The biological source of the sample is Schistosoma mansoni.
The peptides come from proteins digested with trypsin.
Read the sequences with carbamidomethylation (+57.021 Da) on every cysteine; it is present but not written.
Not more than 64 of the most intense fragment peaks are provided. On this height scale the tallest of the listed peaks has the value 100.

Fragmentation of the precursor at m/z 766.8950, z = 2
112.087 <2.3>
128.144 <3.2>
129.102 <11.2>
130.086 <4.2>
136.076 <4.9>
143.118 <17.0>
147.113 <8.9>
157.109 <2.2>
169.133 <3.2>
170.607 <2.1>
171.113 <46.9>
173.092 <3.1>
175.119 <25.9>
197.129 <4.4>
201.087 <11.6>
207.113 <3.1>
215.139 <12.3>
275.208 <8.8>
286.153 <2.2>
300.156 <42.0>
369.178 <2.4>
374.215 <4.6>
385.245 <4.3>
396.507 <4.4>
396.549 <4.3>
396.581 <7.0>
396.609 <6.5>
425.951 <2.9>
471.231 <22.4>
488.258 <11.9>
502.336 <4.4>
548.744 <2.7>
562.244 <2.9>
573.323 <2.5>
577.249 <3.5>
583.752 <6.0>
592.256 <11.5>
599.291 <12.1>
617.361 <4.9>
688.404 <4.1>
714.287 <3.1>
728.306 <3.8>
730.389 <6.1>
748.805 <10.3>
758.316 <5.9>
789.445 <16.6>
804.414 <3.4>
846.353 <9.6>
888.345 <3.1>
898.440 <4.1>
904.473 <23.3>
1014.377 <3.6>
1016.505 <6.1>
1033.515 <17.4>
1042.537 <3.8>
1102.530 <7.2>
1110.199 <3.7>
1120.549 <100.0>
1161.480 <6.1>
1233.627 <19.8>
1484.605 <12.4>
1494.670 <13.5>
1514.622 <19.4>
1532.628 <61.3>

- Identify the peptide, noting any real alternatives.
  {"VAEISEDTADNLKK": "secure, 99%"}

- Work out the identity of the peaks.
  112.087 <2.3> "?"
128.144 <3.2> "?"
129.102 <11.2> "y(1)-H2O"
130.086 <4.2> "y(1)-NH3"
136.076 <4.9> "?"
143.118 <17.0> "a(2)"
147.113 <8.9> "y(1)"
157.109 <2.2> "?"
169.133 <3.2> "?"
170.607 <2.1> "?"
171.113 <46.9> "b(2)"
173.092 <3.1> "int TA"
175.119 <25.9> "?"
197.129 <4.4> "?"
201.087 <11.6> "int AE"
207.113 <3.1> "?"
215.139 <12.3> "?"
275.208 <8.8> "y(2)"
286.153 <2.2> "?"
300.156 <42.0> "b(3)"
369.178 <2.4> "?"
374.215 <4.6> "?"
385.245 <4.3> "?"
396.507 <4.4> "?"
396.549 <4.3> "?"
396.581 <7.0> "?"
396.609 <6.5> "?"
425.951 <2.9> "?"
471.231 <22.4> "?"
488.258 <11.9> "?"
502.336 <4.4> "y(4)"
548.744 <2.7> "?"
562.244 <2.9> "?"
573.323 <2.5> "?"
577.249 <3.5> "?"
583.752 <6.0> "?"
592.256 <11.5> "?"
599.291 <12.1> "?"
617.361 <4.9> "y(5)"
688.404 <4.1> "y(6)"
714.287 <3.1> "?"
728.306 <3.8> "?"
730.389 <6.1> "?"
748.805 <10.3> "?"
758.316 <5.9> "?"
789.445 <16.6> "y(7)"
804.414 <3.4> "?"
846.353 <9.6> "?"
888.345 <3.1> "?"
898.440 <4.1> "?"
904.473 <23.3> "y(8)"
1014.377 <3.6> "?"
1016.505 <6.1> "?"
1033.515 <17.4> "y(9)"
1042.537 <3.8> "?"
1102.530 <7.2> "y(10)-H2O"
1110.199 <3.7> "?"
1120.549 <100.0> "y(10)"
1161.480 <6.1> "?"
1233.627 <19.8> "y(11)"
1484.605 <12.4> "?"
1494.670 <13.5> "?"
1514.622 <19.4> "?"
1532.628 <61.3> "?"